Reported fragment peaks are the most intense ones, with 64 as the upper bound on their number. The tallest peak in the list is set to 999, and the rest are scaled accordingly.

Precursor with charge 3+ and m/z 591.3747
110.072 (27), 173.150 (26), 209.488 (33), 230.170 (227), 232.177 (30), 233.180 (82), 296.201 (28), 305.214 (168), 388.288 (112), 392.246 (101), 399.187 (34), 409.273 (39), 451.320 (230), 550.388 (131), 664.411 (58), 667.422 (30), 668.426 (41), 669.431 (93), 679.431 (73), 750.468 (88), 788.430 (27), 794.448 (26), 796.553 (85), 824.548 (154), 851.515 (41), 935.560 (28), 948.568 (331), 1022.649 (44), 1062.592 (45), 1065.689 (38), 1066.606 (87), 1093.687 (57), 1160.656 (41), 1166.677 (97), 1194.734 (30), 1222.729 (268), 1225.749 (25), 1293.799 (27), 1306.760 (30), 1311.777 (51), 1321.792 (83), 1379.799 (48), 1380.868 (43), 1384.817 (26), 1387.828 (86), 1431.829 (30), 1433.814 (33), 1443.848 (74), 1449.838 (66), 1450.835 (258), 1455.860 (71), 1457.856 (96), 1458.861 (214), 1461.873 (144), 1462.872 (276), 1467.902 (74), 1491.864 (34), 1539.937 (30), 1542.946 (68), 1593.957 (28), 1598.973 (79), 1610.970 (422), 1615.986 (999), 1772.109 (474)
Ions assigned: p 1772.109, y6 948.568, b6 1222.729, y1 451.320, tag ion 305.214, b2 824.548, y2 550.388, b1 392.246, y4 750.468, a2 796.553, b7 1321.792, y3 679.431, b5 1093.687, b4 1022.649, y7 1380.868, y5 851.515, a5 1065.689, PTAE internal 399.187, a6 1194.734, a7 1293.799
Proposed sequence: [TMTpro]-SK[TMTpro]PTAEVK[TMTpro] - 99%
Error: -0.1 ppm; Explained intensity: 36%; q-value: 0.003; Specificity: one end was not made by the enzyme; Residues whose order the peaks leave open: none

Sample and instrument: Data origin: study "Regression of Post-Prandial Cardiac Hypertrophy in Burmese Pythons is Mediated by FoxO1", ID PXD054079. Sampled organism(s): Python bivittatus. Recorded for this sample: material: heart ventricle tissue; mixed: pooled feeding timepoints (TMT multiplex). Protease used: trypsin. The instrument in this experiment was Q Exactive HF-X. Where isotope peaks gave a fragment's charge, it was converted to its singly charged m/z.